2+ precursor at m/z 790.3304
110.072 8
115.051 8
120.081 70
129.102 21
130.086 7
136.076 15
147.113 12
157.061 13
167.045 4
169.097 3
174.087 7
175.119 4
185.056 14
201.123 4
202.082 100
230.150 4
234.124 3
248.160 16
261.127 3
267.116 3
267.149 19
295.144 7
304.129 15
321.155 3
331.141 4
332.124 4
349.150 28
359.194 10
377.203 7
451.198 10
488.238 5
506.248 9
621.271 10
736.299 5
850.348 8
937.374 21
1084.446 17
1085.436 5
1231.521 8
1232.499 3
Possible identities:
#1 SNFFFSNDDEETK - confident
Modified residues: none; Calculated monoisotopic mass: 1578.6474 Da; Backbone bonds with an ion: 11 of 12; Protein's organism: Plasmodium falciparum; Observed mass: 1578.646 Da; Order not fixed by the main ion series: S1-N2
Ion assignments: [(120.081, "F immonium"), (129.102, "y1-H2O"), (130.086, "y1-NH3"), (147.113, "y1"), (174.087, "a2"), (185.056, "b2-NH3"), (202.082, "b2"), (230.150, "y2-H2O"), (248.160, "y2"), (267.149, "int. FF-CO"), (295.144, "int. FF"), (321.155, "a3"), (331.141, "b3-H2O"), (332.124, "b3-NH3"), (349.150, "b3"), (359.194, "y3-H2O"), (377.203, "y3"), (488.238, "y4-H2O"), (506.248, "y4"), (621.271, "y5"), (736.299, "y6"), (850.348, "y7"), (937.374, "y8"), (1084.446, "y9"), (1231.521, "y10")]

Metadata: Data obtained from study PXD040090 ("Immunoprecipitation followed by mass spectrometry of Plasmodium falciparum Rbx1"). Sample from Plasmodium falciparum 3D7. The sample: genotype: episomal PfRbx1-myc expression; treatment: Myc-Trap immunoprecipitation; extract: anti-Myc immunoprecipitate eluate. The protease used was trypsin. The measurements used Q Exactive HF as the mass spectrometer and HCD for fragmentation.